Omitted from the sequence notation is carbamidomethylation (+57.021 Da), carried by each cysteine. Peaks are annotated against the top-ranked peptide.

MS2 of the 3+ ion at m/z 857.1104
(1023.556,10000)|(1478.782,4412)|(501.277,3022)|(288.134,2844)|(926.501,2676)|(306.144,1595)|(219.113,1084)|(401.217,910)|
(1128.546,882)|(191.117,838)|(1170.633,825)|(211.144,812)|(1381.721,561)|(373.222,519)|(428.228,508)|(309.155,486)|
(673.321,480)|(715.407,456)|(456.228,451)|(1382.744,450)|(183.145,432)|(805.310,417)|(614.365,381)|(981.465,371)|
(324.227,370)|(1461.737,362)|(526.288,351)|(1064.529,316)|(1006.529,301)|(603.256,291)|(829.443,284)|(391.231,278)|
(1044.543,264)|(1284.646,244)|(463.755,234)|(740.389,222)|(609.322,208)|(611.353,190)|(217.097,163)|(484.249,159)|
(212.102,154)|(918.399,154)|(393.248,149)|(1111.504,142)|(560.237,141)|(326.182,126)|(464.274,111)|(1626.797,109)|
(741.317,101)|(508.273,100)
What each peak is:
  501.277 y4
  614.365 y5 +L
  715.407 y6 +T
  829.443 y7 +N
  926.501 y8 +P
  463.755 y8++
  1023.556 y9 +P
  1170.633 y10 +F
  1381.721 y12 +PN
  1478.782 y13 +P
  219.113 b2 +AF
  306.144 b3 +S
  484.249 y4-NH3
  1006.529 y9-NH3
  1461.737 y13-NH3
  288.134 b3-H2O
  401.217 b4-H2O
  611.353 b6-H2O
  1626.797 b15-NH3
  191.117 a2
  211.144 internal IP
  212.102 internal PN
  309.155 internal PPN
  324.227 internal IPI
  526.288 internal PIISD
  673.321 internal PIISDM(ox)
Match: AFSIPIISDM(ox)PPNFPPNTLPTQR (0.99)
PTMs: oxidation on M10; Mass error: +1.8 ppm; Matched intensity: 83%; Protein's organism: Sordaria macrospora; Measured neutral mass: 2568.309 Da

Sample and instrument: The biological source of the sample is Sordaria macrospora. Cleavage enzyme: trypsin.